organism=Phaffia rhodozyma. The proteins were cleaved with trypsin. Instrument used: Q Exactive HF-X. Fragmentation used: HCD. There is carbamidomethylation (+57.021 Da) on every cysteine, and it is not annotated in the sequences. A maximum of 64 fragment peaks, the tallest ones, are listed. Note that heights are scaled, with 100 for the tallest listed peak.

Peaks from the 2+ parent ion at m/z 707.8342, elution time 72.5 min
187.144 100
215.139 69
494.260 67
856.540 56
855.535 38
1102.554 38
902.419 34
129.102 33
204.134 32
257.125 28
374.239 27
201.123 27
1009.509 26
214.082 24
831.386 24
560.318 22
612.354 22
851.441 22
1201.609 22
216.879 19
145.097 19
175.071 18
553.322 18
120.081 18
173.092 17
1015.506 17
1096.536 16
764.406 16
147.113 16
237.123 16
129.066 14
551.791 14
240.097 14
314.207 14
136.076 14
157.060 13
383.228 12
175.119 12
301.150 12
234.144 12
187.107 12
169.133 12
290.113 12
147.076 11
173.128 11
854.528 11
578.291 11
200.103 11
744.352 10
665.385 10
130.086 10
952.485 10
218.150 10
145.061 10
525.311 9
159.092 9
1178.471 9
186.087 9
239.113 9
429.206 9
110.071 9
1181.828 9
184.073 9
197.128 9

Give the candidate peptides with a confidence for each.
SSGSSGTSGFWGLGK
Confidence: firm, 99%
Other possibilities: nothing close

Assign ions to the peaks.
imm F = 120.081, y1-H2O = 129.102, y1-NH3 = 130.086, a2 = 147.076, y1 = 147.113, b2-H2O = 157.060, imm W = 159.092, b2 = 175.071, y2-NH3 = 187.107, y2 = 204.134, b3-H2O = 214.082, y4 = 374.239, y5 = 560.318, y7 = 764.406, y8 = 851.441, y9 = 952.485, y10 = 1009.509, y11 = 1096.536